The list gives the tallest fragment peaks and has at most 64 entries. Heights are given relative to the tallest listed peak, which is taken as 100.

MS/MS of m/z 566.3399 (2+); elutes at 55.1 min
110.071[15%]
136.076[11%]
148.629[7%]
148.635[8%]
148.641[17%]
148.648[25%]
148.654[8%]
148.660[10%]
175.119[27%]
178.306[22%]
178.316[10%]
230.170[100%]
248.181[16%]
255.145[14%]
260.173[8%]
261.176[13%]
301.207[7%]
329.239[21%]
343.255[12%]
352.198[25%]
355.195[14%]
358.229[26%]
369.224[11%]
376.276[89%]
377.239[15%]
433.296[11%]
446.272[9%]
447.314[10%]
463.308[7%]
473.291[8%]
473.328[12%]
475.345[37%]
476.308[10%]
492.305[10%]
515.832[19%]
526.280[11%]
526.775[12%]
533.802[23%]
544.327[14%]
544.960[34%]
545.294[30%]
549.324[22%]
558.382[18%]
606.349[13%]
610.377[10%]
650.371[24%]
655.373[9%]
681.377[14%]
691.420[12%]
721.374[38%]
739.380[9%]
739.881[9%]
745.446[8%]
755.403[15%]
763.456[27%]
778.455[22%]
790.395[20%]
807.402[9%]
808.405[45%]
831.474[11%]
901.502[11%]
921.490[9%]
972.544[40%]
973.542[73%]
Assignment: (tmt)-ATFTLPPR 0.90
Mods: a TMT 6/10/11-plex tag on the N-terminus
Theoretical neutral mass: 1130.6651 Da
Mass error: +0.1 ppm
Cleavages seen: 5 of 7
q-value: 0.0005
Explained peaks:
y1 175.119
cleaved tag 230.170
y2-NH3 255.145
b1 301.207
y3-NH3 352.198
y3 369.224
b3 549.324
b4 650.371
b5-H2O 745.446
b5 763.456
y7 831.474
Apparently also in the isolation window: (tmt)-VYNDSISSEVK(tmt) [z=3] - y1 376.276, y2 475.345, b2 492.305, b3 606.349, y4 691.420, b4 721.374, y5 778.455, b5 808.405, b6 921.490

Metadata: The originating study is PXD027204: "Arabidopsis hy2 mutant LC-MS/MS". The sample originates from Arabidopsis thaliana. Recorded for this sample: strain: Col-4; material: seedlings; genotype: wild type; medium: half-strength Murashige and Skoog, 1% sucrose, agar; fraction: 5. Proteolysis was carried out with trypsin. Run on Orbitrap Fusion Lumos, fragmented with HCD.